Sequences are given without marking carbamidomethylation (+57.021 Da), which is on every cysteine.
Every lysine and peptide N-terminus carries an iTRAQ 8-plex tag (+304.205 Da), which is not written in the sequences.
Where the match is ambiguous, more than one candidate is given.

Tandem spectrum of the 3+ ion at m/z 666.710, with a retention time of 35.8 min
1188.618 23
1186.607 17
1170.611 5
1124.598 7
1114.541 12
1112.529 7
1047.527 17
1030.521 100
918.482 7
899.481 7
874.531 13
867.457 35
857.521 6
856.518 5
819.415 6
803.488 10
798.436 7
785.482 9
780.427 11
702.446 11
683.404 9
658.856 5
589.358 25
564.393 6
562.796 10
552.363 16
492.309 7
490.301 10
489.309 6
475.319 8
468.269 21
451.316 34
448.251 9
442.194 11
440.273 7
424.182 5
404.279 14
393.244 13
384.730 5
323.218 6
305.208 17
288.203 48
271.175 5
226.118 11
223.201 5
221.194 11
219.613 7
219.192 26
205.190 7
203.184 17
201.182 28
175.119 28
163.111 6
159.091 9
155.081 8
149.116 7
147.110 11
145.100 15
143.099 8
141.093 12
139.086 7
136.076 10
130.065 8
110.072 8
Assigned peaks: {"y1+": 451.316, "y2+": 552.363, "y3+": 683.404, "y4+": 798.436, "y5+": 899.481, "y8+": 1124.598, "y8++": 562.796, "b1+": 404.279, "b2+": 475.319, "b3+": 589.358, "b4+": 702.446, "b5+": 803.488, "b6+": 874.531, "y4-H2O+": 780.427, "b5-H2O+": 785.482, "b6-H2O+": 856.518, "internal APG": 226.118, "internal PGATD": 442.194}
Proposed peptides:
1. VANITAPGATDMTK - 0.99
PTMs: only the fixed ones; Molecular formula: C72[13C]14H148N22[15N]2O27S; Matched intensity: 25%; Cleavages seen: 11 of 13; Cleavage: one end was not made by the enzyme

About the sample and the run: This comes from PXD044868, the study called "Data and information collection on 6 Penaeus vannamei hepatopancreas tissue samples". The sample was sourced from Penaeus vannamei. Sample conditions: material: hepatopancreas; treatment: white spot syndrome virus infection; time: 12 h post infection. Cleaved with trypsin. Spectra were acquired on Q Exactive HF.